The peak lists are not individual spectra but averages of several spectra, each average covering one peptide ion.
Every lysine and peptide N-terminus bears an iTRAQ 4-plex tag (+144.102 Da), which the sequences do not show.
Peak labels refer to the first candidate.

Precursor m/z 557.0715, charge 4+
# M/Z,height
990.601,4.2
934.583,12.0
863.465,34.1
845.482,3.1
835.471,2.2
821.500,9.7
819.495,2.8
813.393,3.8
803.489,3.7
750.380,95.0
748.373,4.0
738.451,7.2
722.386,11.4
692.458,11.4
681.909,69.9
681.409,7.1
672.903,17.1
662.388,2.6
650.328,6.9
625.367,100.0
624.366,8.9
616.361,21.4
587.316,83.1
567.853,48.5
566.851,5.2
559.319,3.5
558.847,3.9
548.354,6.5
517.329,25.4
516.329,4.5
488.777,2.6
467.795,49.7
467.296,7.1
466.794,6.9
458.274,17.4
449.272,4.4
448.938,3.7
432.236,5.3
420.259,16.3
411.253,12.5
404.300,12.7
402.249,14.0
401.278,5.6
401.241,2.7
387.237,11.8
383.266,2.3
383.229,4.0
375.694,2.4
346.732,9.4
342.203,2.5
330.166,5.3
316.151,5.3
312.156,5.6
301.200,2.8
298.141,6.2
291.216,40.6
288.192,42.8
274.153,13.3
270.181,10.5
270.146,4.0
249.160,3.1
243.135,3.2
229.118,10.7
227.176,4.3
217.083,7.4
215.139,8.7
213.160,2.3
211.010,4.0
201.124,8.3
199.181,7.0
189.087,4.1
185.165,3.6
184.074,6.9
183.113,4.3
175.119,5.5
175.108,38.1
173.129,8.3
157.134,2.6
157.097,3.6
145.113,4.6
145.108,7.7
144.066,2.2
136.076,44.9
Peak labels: 291.22 = y1 | 420.26 = y2 | 692.46 = y3 | 346.73 = y3²⁺ | 821.50 = y4 | 411.25 = y4²⁺ | 934.58 = y5 | 467.80 = y5²⁺ | 517.33 = y6²⁺ | 567.85 = y7²⁺ | 625.37 = y8²⁺ | 681.91 = y9²⁺ | 738.45 = y10²⁺ | 274.15 = b1 | 387.24 = b2 | 458.27 = b3 | 587.32 = b4 | 750.38 = b5 | 863.47 = b6 | 402.25 = y2-H2O | 803.49 = y4-H2O | 558.85 = y7-H2O²⁺ | 616.36 = y8-H2O²⁺ | 672.90 = y9-H2O²⁺ | 559.32 = a4 | 722.39 = a5 | 835.47 = a6 | 173.13 = internal-TV-CO | 183.11 = internal-TV-H2O | 185.17 = internal-VL-CO | 189.09 = internal-DT-CO | 199.18 = internal-II-CO | 201.12 = internal-TV | 213.16 = internal-VL | 215.14 = internal-LE-CO | 217.08 = internal-DT | 227.18 = internal-II | 229.12 = internal-ID | 243.14 = internal-LE | 298.14 = internal-DTV-H2O | 312.16 = internal-IDT-H2O | 316.15 = internal-DTV | 330.17 = internal-IDT | 342.20 = internal-IID | 136.08 = immonium Y | 145.11 = cleaved tag
Putative IDs:
* EIAEYIIDTVLEKEK (prob. 0.99)
Monoisotopic mass: 2224.2568 Da
Explained intensity: 78%
Bonds covered: 14 of 14
Residues whose order the peaks leave open: none

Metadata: Sample from Plasmodium falciparum. Fragment ions were generated by HCD.